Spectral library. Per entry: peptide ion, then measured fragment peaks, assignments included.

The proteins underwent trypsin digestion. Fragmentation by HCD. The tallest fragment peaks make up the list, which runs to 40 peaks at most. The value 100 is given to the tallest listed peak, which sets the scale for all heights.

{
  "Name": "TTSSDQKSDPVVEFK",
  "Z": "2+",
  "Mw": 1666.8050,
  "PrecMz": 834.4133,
  "peaks": [[120.081, 20, "imm. F"], [129.102, 68, "y1-H2O"], [130.086, 32, "y1-NH3"], [140.047, 23], [147.113, 40, "y1"], [175.106, 18, "a2"], [185.092, 11, "b2-H2O"], [203.102, 22, "b2"], [272.123, 14, "b3-H2O"], [294.180, 91, "y2"], [405.212, 38, "y3-H2O"], [423.225, 38, "y3"], [425.241, 13, "int. PVVE"], [492.192, 14, "b5"], [522.294, 32, "y4"], [672.361, 12], [698.367, 19], [718.413, 100, "y6"], [733.359, 33, "y13^2+"], [748.326, 13], [755.395, 10], [771.422, 16], [784.384, 10], [799.378, 12], [812.870, 14], [816.411, 14, "y7-NH3"], [817.355, 13, "b8-H2O"], [825.397, 25, "precursor-H2O^2+"], [920.473, 53, "y8"], [932.396, 10, "b9-H2O"], [950.406, 69, "b9"], [1048.573, 27, "y9"], [1049.556, 11], [1117.998, 15], [1146.518, 21, "b11"], [1159.600, 12, "y10-NH3"], [1162.555, 13], [1176.622, 15, "y10"], [1245.600, 15, "b12"], [1374.630, 24, "b13"]]
}
ID confidence: confident, 99%

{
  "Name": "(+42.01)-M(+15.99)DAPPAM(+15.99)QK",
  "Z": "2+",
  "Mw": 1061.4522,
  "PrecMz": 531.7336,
  "peaks": [[120.080, 14], [127.205, 7], [129.102, 21, "y1-H2O"], [136.075, 13], [171.112, 17], [173.091, 19], [175.119, 39], [186.123, 7], [190.053, 97, "b1"], [198.040, 7], [198.061, 8], [201.086, 22], [208.107, 24], [216.098, 7], [240.133, 13], [258.146, 13, "y2-NH3"], [288.203, 28], [305.080, 84, "b2"], [337.149, 16], [344.177, 20, "y6^2+"], [376.116, 7, "b3"], [417.246, 28], [477.239, 16], [522.269, 37], [576.310, 27], [590.299, 18, "y5"], [623.354, 55, "y6-CH4SO"], [649.265, 11], [687.350, 100, "y6"], [705.351, 51], [708.365, 34], [758.390, 8, "y7"], [804.419, 15], [819.405, 8], [836.417, 16], [861.474, 20], [873.418, 23, "y8"], [891.453, 7], [948.476, 36], [949.464, 8]]
}
ID confidence: confident, 98%

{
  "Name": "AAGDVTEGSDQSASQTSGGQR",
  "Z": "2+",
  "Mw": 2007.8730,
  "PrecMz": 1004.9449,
  "peaks": [[143.081, 10, "b2"], [175.119, 11, "y1"], [197.695, 5], [244.093, 12, "int. DQ"], [315.129, 41, "b4"], [315.167, 6], [343.161, 11, "int. AGDV"], [355.161, 7], [360.198, 8, "y3"], [368.193, 5], [369.176, 9], [386.203, 21, "a5"], [398.166, 10], [414.198, 16, "b5"], [417.222, 22, "y4"], [497.236, 10, "b6-H2O"], [504.253, 28, "y5"], [515.246, 10, "b6"], [527.207, 10], [605.300, 37, "y6"], [626.277, 12, "b7-H2O"], [644.287, 9, "b7"], [733.360, 21, "y7"], [820.391, 61, "y8"], [821.382, 9], [891.426, 34, "y9"], [978.460, 58, "y10"], [995.931, 7, "precursor-H2O^2+"], [1089.493, 11, "y11-NH3"], [1106.518, 31, "y11"], [1221.544, 35, "y12"], [1308.579, 28, "y13"], [1347.592, 9, "y14-H2O"], [1365.599, 100, "y14"], [1476.619, 10, "y15-H2O"], [1494.637, 44, "y15"], [1577.668, 6, "y16-H2O"], [1578.638, 6], [1595.687, 67, "y16"], [1694.749, 6, "y17"]]
}
ID confidence: confident, 99%